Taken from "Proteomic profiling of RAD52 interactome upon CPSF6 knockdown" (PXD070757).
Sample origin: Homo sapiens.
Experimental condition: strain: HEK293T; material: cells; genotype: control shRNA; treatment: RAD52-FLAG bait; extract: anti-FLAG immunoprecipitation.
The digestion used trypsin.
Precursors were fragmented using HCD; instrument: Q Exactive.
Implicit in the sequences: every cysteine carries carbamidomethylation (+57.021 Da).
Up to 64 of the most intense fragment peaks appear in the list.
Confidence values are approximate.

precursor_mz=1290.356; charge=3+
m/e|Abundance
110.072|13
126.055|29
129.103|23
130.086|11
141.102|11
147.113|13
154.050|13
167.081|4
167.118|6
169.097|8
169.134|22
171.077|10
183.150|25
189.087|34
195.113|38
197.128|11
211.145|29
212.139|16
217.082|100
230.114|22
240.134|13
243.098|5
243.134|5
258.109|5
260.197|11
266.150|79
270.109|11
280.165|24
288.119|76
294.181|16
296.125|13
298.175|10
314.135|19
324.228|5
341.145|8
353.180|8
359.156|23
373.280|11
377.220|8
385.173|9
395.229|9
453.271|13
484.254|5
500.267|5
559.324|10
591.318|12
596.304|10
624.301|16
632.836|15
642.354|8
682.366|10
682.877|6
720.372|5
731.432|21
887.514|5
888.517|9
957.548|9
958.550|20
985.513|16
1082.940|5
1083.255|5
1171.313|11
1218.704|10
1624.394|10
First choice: SEAAPPAPPVTHSTPVTVSEPLLEKDFLAGVTQELIK
Match confidence: 90%
Alternatives: none close
Modified residues: none; Chemical formula: C175H282N42O56; Backbone bonds with an ion: 12 of 36; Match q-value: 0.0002; Protein match: DNA repair protein RAD52 homolog (RAD52, P43351); Measured neutral mass: 3868.046 Da
Annotated peaks: 147.11 = y1, 260.20 = y2, 373.28 = y3, 731.43 = y6, 887.51 = y8, 958.55 = y9, 1218.70 = y11, 957.55 = y17^2, 217.08 = b2, 288.12 = b3, 359.16 = b4, 624.30 = b7, 129.10 = y1-18, 130.09 = y1-17, 270.11 = b3-18, 341.15 = b4-18, 189.09 = a2, 596.30 = a7, 240.13 = internal AAP, 266.15 = internal APP, 280.17 = internal PVT-18, 294.18 = internal PPV, 296.13 = internal SEP-18, 298.18 = internal PVT, 314.14 = internal SEP, 324.23 = internal PLL, 395.23 = internal PPVT, 453.27 = internal EPLL, 559.32 = internal PPAPPV, 110.07 = immonium H